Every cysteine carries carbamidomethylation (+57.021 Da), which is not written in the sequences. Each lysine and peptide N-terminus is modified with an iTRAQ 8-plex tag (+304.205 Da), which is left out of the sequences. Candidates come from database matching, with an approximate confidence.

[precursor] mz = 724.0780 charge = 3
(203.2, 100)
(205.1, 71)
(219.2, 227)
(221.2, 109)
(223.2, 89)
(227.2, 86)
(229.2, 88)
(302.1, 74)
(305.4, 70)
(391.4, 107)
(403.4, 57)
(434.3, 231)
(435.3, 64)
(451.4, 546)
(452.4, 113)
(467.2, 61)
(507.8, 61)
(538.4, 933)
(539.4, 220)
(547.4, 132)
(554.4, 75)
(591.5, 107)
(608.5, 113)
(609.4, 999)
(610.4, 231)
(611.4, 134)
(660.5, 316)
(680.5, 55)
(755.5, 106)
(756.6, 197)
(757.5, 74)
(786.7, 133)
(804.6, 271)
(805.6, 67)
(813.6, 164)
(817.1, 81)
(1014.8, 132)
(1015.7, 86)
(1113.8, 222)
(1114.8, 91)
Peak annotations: y1 451.4 | y2 538.4 | y3 609.4 | y3 2+ 305.4 | y4 756.6 | y5 813.6 | b1 434.3 | b2 547.4 | b3 660.5 | b5 804.6 | b7 1014.8 | b7 2+ 507.8 | b8 1113.8 | b13 2+ 817.1 | y3-H2O 591.5 | b1 iso1 435.3 | y1 iso1 452.4 | y2 iso1 539.4 | y3 iso1 610.4 | y4 iso1 757.5 | b5 iso1 805.6 | b7 iso1 1015.7 | b8 iso1 1114.8
Likeliest peptide: ELLGSPLVEN[+0.9840]GFASK 0.95
Modified residues: deamidation on N10; Mass error: -1.0 ppm; Bond coverage: 11 of 14; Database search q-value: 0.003; Protein: E3 SUMO-protein ligase RanBP2 (Ranbp2, A0A8I5YC36); Neutral mass: 2169.212 Da; Stretches of unproven order: G4-S5, P6-L7, E9-N10

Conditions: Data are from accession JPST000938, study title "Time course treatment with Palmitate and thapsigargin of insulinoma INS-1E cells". The specimen is from Rattus rattus. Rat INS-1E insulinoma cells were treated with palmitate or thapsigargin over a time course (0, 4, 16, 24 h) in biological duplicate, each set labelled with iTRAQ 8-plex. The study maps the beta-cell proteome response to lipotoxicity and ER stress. Recorded for this sample: material: INS-1E insulinoma cells; strain: INS-1E. The protease here was trypsin. Tandem mass spectra were obtained on LTQ Orbitrap Velos by means of CID fragmentation. Low-resolution MS/MS; allow 0.5 m/z on fragment masses.